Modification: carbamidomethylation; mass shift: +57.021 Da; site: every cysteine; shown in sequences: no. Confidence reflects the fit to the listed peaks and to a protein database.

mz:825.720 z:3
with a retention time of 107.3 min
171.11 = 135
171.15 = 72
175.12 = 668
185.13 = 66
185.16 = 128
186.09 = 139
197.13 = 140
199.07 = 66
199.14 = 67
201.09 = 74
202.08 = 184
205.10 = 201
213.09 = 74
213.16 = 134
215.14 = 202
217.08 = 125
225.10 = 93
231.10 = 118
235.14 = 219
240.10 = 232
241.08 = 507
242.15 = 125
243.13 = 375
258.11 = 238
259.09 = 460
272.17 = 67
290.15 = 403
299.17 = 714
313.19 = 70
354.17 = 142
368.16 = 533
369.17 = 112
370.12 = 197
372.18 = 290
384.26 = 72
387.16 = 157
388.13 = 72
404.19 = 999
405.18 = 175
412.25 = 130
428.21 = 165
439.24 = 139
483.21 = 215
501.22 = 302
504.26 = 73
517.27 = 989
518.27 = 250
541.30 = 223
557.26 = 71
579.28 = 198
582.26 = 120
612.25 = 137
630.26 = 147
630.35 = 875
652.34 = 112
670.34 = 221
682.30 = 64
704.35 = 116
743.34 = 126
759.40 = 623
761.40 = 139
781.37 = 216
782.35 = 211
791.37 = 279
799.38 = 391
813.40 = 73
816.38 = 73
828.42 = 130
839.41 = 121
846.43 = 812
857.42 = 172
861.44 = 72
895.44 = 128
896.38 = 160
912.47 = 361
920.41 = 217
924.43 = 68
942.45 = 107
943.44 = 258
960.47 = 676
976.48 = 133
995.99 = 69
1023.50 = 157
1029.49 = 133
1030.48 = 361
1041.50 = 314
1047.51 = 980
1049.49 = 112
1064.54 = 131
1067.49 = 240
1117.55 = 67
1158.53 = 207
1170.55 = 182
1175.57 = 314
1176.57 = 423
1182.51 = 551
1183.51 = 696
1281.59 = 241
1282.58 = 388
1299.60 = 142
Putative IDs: {"LGQLEEELEEEQSNSELLNDR with an M+1 precursor": "90%"}
Formula: C101H164N28O44
Calculated mass: 2473.1456 Da
Bond coverage: 19 of 20
Protein: Myosin-14 (MYH14, Q7Z406)
Order not fixed by the main ion series: L1-G2
Peak identities: 404.19 y3, 517.27 y4, 1047.51 y9, 630.35 y5, 846.43 y7, 299.17 b3, 960.47 y8, 175.12 y1, 759.40 y6, 241.08 int. EE-18, 259.09 int. EE, 1176.57 y10 M+1, 290.15 y2, 799.38 b7, 243.13 int. LE, 1030.48 y9-17, 912.47 b8, 1041.50 b9, 1175.57 y10, 501.22 int. LEEE, 372.18 int. LEE, 943.44 y8-17, 1281.59 b11-18, 258.11 int. EQ, 240.10 int. EQ-18, 541.30 b5, 670.34 b6, 781.37 b7-18, 1158.53 y10-17, 215.14 int. LE-28, 579.28 y10-18^2+, 370.12 int. EEE-18, 202.08 int. SN, 1170.55 b10, 428.21 int. GQLE, 1023.50 b9-18, 354.17 int. LEE-18, 1299.60 b11, 186.09 int. GQ, 171.11 b2, 1029.49 y9-18, 412.25 b4, 828.42 y7-18, 895.44 b8-17, 217.08 int. SE, 242.15 int. QL, 231.10 int. EE-28, 652.34 b6-18, 388.13 int. EEE, 384.26 a4, 199.07 int. SE-18

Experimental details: The sample was prepared from Homo sapiens. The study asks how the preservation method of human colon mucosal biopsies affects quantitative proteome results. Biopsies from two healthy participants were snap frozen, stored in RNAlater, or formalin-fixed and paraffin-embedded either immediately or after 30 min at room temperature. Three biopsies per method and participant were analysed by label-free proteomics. Sample conditions: material: colon mucosal biopsy (sigmoid colon); clinical group: healthy; treatment: snap frozen; time: 0 min before stabilization; method: label-free nanoLC-MS/MS, Q Exactive Plus, positive HCD. Digestion enzyme: trypsin. The spectra were recorded with HCD fragmentation.